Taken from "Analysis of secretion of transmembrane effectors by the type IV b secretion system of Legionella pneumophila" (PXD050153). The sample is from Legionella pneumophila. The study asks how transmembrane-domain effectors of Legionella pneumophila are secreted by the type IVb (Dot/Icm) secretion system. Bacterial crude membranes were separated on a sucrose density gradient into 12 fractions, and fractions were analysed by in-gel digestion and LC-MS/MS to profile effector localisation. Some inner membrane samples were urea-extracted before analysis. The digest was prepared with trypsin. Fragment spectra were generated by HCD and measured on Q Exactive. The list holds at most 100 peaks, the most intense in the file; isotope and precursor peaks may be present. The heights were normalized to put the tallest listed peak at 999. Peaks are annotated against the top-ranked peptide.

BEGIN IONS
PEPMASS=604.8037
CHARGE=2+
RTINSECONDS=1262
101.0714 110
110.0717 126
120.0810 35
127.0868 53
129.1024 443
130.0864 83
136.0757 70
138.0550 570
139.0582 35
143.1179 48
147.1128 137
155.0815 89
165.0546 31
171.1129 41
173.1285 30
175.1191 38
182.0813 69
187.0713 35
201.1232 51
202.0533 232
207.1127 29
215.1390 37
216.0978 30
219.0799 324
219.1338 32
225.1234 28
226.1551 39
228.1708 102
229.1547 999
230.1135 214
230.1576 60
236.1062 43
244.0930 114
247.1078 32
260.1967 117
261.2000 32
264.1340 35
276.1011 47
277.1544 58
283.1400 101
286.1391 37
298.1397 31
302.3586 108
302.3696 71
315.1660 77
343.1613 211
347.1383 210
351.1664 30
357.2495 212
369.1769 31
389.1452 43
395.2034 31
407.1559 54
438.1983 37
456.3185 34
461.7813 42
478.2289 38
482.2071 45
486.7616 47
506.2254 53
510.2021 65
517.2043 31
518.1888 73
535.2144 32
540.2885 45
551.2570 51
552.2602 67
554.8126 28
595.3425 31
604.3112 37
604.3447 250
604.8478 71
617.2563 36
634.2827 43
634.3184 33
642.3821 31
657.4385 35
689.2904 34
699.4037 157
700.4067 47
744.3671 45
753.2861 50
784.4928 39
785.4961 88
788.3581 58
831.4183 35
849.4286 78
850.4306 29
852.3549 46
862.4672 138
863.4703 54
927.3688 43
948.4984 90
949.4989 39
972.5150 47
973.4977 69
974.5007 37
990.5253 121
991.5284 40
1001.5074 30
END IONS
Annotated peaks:
- imm. Q, 101.0714
- imm. Y, 136.0757
- b2-64, 155.0815
- b2, 219.0799
- y2, 229.1547
- y2 13C, 230.1576
- internal GGE, 244.0930
- b3-64, 283.1400
- internal GEV, 286.1391
- internal GGEV, 343.1613
- b3, 347.1383
- y3, 357.2495
- internal YGGE, 407.1559
- y4, 456.3185
- a4, 482.2071
- y9-18^2, 486.7616
- b4, 510.2021
- y6, 642.3821
- b7-64, 689.2904
- y7, 699.4037
- y7 13C, 700.4067
- b7, 753.2861
- b8-64, 788.3581
- b8, 852.3549
- y8, 862.4672
- y8 13C, 863.4703
- y9-18, 972.5150
- y9-17, 973.4977
- y9-17 13C, 974.5007
- y9, 990.5253
- y9 13C, 991.5284
Candidate peptides:
  AM(ox)QYGGEVKPL (almost certain, 99%)
Molecular formula: C53H85N13O17S
Calculated mass: 1207.5907 Da
Precursor error: +1.8 ppm
Share of listed intensity explained: 43%
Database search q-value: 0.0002
Termini: one end was not made by the enzyme
Order taken from the database: A1-M2, G6-E7, P10-L11